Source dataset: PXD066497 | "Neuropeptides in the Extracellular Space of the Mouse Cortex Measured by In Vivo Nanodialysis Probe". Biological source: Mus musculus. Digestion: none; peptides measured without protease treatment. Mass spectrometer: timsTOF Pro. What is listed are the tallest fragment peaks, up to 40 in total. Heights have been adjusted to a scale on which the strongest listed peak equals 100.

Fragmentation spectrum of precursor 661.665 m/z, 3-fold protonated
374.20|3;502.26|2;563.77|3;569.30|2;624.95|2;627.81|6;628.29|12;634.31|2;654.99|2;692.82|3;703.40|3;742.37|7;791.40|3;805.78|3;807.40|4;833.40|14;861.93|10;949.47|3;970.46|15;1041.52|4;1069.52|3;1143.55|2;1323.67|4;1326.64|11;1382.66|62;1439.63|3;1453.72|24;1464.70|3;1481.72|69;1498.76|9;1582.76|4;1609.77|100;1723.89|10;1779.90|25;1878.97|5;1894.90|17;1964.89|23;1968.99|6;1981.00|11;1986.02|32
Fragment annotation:
- 374.20: y4
- 502.26: y5
- 833.40: b7
- 970.46: b8
- 1069.52: b9
- 563.77: b10^2
- 627.81: b11^2
- 1382.66: b13
- 1481.72: b14
- 1609.77: b15
- 861.93: b16^2
- 1779.90: b17
- 1464.70: b14-NH3
- 1041.52: a9
- 1453.72: a14
Hits:
#1 MRECISIHVGQAGVQIGNA 99%
Modifications: none
Theoretical neutral mass: 1981.9826 Da
Share of listed intensity explained: 65%
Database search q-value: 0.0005
Precursor neutral mass: 1981.973 Da
Residues whose order the peaks leave open: M1-I7, A12-G13, N18-A19